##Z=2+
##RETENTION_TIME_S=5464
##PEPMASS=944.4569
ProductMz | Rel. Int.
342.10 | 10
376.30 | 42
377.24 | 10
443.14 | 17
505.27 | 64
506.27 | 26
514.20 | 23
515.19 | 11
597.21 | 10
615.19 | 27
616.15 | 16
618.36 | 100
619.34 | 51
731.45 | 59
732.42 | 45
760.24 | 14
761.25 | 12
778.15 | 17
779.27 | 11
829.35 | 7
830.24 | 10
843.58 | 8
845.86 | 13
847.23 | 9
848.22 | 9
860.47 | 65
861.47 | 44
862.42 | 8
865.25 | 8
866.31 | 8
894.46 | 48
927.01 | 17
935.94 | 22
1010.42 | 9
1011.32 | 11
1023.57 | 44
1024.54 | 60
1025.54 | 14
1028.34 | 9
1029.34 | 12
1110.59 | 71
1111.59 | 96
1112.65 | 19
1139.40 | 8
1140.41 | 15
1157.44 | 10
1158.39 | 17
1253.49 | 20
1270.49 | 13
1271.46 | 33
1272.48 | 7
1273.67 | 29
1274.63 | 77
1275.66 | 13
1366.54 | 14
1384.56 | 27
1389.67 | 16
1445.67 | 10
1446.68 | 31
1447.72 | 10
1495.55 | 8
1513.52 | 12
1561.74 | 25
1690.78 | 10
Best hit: TPEDGDYSYEIIEK[TMT6plex] - 99%
Modifications: a TMT 6/10/11-plex tag on K14; Formula: C81[13C]4H127N16[15N]O31; Monoisotopic mass: 1886.8988 Da; Share of listed intensity explained: 49%; Source protein: Microtubule-associated protein 1B (MAP1B, P46821); Location: 1932-1945; Organism: Homo sapiens; Measured neutral mass: 1886.899 Da
Annotation: 376.30 = y1; 505.27 = y2; 618.36 = y3; 731.45 = y4; 860.47 = y5; 1023.57 = y6; 1110.59 = y7; 1273.67 = y8; 1445.67 = y10; 845.86 = y12 2+; 443.14 = b4; 615.19 = b6; 778.15 = b7; 865.25 = b8; 1028.34 = b9; 1157.44 = b10; 1270.49 = b11; 597.21 = b6-H2O; 760.24 = b7-H2O; 847.23 = b8-H2O; 1010.42 = b9-H2O; 1139.40 = b10-H2O; 1495.55 = b13-NH3; 377.24 = y1 isotope; 506.27 = y2 isotope; 619.34 = y3 isotope; 861.47 = y5 isotope

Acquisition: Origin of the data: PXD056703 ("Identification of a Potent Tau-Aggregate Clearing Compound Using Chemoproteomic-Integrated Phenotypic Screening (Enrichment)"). The sample was taken from Homo sapiens. Sample details: strain: SH-SY5Y; material: cell lysate; extract: streptavidin enrichment of probe-labelled proteins. Cleaved with trypsin. Setup: Orbitrap Fusion Lumos, CID. Low-resolution MS/MS; allow 0.5 m/z on fragment masses.